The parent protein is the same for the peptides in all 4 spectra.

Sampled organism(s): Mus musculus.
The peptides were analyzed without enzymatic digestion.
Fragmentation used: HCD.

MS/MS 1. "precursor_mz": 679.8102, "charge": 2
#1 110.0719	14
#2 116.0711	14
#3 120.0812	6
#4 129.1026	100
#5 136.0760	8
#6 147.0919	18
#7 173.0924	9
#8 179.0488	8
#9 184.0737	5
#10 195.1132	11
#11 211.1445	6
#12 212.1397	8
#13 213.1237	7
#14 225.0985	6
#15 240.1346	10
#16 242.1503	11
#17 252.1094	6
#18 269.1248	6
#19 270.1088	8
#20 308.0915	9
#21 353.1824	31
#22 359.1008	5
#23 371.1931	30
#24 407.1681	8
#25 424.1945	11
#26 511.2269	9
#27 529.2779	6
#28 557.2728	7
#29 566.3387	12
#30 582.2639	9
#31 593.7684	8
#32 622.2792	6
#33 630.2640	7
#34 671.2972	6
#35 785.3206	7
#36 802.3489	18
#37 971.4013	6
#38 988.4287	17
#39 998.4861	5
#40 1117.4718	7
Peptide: (ac)-AKEWGYASHNGP
How sure: 99%
Other contenders: none close
Annotated peaks: {"116.0711": "y1", "173.0924": "y2", "424.1945": "y4", "511.2269": "y5", "582.2639": "y6", "802.3489": "y8", "988.4287": "y9", "1117.4718": "y10", "242.1503": "b2", "371.1931": "b3", "557.2728": "b4", "593.7684": "b10(2+)", "622.2792": "b11(2+)", "269.1248": "y3-18", "270.1088": "y3-17", "407.1681": "y4-17", "785.3206": "y8-17", "971.4013": "y9-17", "353.1824": "b3-18", "529.2779": "a4", "671.2972": "parent-17(2+)", "225.0985": "internal SH", "252.1094": "internal HN", "110.0719": "immonium H", "136.0760": "immonium Y"}

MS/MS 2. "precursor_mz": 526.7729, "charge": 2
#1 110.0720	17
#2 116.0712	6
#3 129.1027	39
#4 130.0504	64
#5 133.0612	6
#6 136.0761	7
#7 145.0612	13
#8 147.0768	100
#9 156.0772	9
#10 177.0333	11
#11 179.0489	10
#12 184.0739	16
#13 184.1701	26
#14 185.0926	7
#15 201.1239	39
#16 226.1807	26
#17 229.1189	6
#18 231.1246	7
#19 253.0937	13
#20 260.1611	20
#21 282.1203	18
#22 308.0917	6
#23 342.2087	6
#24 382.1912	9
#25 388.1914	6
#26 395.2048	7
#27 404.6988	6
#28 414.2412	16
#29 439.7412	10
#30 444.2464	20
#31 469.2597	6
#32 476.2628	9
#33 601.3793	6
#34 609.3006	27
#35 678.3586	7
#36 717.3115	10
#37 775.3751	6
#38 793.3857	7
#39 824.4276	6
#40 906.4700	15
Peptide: DIKHDPSLQ
How sure: 99%
Other contenders: none close
Annotated peaks: {"147.0768": "y1", "260.1611": "y2", "444.2464": "y4", "824.4276": "y7", "469.2597": "y8(2+)", "229.1189": "b2", "609.3006": "b5", "793.3857": "b7", "906.4700": "b8", "130.0504": "y1-17", "476.2628": "b4-18", "775.3751": "b7-18", "388.1914": "b7-18(2+)", "201.1239": "a2", "185.0926": "internal PS", "253.0937": "internal HD", "110.0720": "immonium H"}

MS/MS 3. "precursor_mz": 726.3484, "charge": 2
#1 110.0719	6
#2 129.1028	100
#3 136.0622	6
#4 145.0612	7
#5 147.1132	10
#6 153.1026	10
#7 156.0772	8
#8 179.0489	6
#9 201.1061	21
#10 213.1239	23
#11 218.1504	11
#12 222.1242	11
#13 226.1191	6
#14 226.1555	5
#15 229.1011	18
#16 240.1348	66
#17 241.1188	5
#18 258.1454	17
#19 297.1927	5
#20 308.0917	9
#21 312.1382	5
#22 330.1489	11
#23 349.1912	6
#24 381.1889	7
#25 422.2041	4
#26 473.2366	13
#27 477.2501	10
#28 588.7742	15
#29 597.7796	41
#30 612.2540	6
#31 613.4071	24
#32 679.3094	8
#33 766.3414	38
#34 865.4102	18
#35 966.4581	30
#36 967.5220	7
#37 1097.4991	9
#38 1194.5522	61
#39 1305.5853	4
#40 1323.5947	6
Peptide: KEPMTVSSDQMAK
How sure: 99%
Other contenders: none close
Annotated peaks: {"147.1132": "y1", "218.1504": "y2", "349.1912": "y3", "477.2501": "y4", "679.3094": "y6", "766.3414": "y7", "865.4102": "y8", "966.4581": "y9", "1097.4991": "y10", "1194.5522": "y11", "597.7796": "y11(2+)", "1323.5947": "y12", "258.1454": "b2", "1305.5853": "b12", "129.1028": "y1-18", "588.7742": "y11-18(2+)", "240.1348": "b2-18", "241.1188": "b2-17", "422.2041": "b8-17(2+)", "201.1061": "internal PM-28", "229.1011": "internal PM", "312.1382": "internal PMT-18", "330.1489": "internal PMT"}

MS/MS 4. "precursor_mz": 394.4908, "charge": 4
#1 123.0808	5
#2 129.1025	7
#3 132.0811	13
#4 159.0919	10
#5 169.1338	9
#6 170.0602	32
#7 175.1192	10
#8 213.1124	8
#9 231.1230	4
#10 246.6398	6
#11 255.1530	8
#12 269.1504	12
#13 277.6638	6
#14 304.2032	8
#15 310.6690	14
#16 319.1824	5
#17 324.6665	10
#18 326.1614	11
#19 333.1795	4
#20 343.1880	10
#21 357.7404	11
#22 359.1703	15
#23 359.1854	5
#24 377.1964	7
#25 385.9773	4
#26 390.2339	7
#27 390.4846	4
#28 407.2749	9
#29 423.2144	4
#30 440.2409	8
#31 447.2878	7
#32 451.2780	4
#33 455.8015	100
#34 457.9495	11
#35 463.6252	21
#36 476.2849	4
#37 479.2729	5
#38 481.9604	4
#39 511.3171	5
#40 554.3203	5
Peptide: WRPPQPVKGRVVR
How sure: 99%
Other contenders: none close
Annotated peaks: {"175.1192": "y1", "357.7404": "y6(2+)", "407.2749": "y7(2+)", "455.8015": "y8(2+)", "304.2032": "y8(3+)", "463.6252": "y12(3+)", "343.1880": "b2", "440.2409": "b3", "269.1504": "b4(2+)", "333.1795": "b5(2+)", "447.2878": "y8-17(2+)", "511.3171": "y9-17(2+)", "326.1614": "b2-17", "423.2144": "b3-17", "324.6665": "b5-17(2+)", "390.2339": "parent-17(4+)", "479.2729": "internal RPPQ", "159.0919": "immonium W", "390.4846": "parent-17(4+) iso1"}

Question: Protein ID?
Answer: Carbonic anhydrase 3 (Ca3, P16015).

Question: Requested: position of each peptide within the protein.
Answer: AKEWGYASHNGP (2-13), DIKHDPSLQ (37-45), KEPMTVSSDQMAK (212-224), WRPPQPVKGRVVR (244-256).

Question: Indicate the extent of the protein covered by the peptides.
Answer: A total of 47 of 260 residues (18%).